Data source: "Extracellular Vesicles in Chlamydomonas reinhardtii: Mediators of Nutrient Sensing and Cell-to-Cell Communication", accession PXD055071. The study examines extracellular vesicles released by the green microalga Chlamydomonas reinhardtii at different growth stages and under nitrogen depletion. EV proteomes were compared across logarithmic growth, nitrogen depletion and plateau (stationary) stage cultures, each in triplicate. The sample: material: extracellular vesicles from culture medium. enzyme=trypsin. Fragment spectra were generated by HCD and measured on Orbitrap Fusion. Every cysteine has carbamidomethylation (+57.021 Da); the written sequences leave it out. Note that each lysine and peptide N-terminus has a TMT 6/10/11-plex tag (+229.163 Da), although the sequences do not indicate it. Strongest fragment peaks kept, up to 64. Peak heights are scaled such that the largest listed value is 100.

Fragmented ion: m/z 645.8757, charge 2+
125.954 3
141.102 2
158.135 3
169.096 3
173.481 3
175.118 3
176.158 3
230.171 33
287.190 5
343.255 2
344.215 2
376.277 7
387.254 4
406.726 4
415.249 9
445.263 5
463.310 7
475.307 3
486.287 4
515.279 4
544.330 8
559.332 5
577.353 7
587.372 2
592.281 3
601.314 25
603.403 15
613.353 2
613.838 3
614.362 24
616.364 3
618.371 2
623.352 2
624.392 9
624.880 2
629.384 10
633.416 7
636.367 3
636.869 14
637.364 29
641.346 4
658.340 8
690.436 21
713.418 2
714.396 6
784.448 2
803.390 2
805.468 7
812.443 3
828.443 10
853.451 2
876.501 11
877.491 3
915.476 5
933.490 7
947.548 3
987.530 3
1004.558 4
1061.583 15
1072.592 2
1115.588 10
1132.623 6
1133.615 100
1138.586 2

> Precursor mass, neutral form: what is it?
Mass (neutral) 1289.737 Da, computed as (m/z − 1.00728) × 2.

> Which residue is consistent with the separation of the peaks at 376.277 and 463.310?
They sit 87.033 apart, and that matches serine (S) (residue mass 87.032).

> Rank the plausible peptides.
- GQADLNSK | very high, 99%

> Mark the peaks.
mz,ion
230.17,whole tag
637.36,precursor-NH3++
601.31,b4
690.44,y4
636.87,precursor-H2O++
876.50,y6
828.44,b6
415.25,b2
376.28,y1
577.35,y3
805.47,y5
463.31,y2
714.40,b5
915.48,b7
287.19,b1
387.25,a2
486.29,b3
1004.56,y7
987.53,y7-NH3

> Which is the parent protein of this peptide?
Dynamin-related GTPase (CHLRE_05g245950v5, A0A2K3DS62), residues 247 to 254.

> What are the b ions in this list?
b1, b2, b3, b4, b5, b6 and b7.